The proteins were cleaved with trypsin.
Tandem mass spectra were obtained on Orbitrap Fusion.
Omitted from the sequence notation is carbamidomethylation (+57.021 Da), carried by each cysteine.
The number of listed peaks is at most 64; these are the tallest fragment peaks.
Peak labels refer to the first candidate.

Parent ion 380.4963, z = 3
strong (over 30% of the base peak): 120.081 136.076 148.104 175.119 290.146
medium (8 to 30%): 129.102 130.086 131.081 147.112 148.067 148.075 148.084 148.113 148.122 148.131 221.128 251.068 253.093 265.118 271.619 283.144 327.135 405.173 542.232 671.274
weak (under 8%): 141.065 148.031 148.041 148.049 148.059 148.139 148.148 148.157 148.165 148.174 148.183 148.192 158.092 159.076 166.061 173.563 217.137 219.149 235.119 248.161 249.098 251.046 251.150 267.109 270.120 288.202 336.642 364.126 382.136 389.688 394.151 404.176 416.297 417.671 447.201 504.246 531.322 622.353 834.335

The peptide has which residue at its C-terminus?
Residue: arginine (R).

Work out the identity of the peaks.
120.08 immonium F, 131.08 a(2), 136.08 immonium Y, 141.07 b(2)-H2O, 158.09 y(1)-NH3, 159.08 b(2), 175.12 y(1), 249.10 int(EH-H2O), 253.09 int(HD), 267.11 int(EH), 271.62 y(4)^2, 290.15 y(2), 327.14 y(5)-H2O^2, 364.13 int(EHD-H2O), 382.14 int(EHD), 405.17 y(3), 417.67 y(6)^2, 542.23 y(4), 671.27 y(5), 834.34 y(6)

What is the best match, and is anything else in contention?
GTFYEHDDR
Match confidence: 99%
Could also be: n/a

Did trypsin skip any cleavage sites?
No missed sites.

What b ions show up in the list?
b2.